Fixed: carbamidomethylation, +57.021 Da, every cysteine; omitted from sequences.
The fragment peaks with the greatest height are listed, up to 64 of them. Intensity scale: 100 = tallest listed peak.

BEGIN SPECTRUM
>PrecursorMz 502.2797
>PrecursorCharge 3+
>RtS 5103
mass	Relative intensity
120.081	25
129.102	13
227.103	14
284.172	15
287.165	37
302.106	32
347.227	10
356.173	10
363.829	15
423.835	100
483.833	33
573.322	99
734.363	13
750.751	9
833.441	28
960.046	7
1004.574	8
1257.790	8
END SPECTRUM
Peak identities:
- 347.227: y3
- 573.322: y5
- 287.165: y5^2+
- 734.363: b6
- 833.441: b7
- 129.102: y1-H2O
- 227.103: internal PE
- 120.081: imm(F)
Possible peptides: {"TKLFDEVVPELSK": 0.90}
Chemical formula: C69H113N15O22 | Precursor mass error: -0.8 ppm | Explained intensity: 50% | Bond coverage: 4 of 12 | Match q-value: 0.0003

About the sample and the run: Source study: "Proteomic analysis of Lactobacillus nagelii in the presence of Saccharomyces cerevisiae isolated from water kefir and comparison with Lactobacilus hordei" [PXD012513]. Experimental condition: organism: Liquorilactobacillus hordei; strain: TMW 1.1822; material: whole culture cells; treatment: none (single culture); time: 10 hour; medium: water kefir medium. Proteolysis: trypsin. The instrument in this experiment was Q Exactive HF; ions were fragmented by HCD.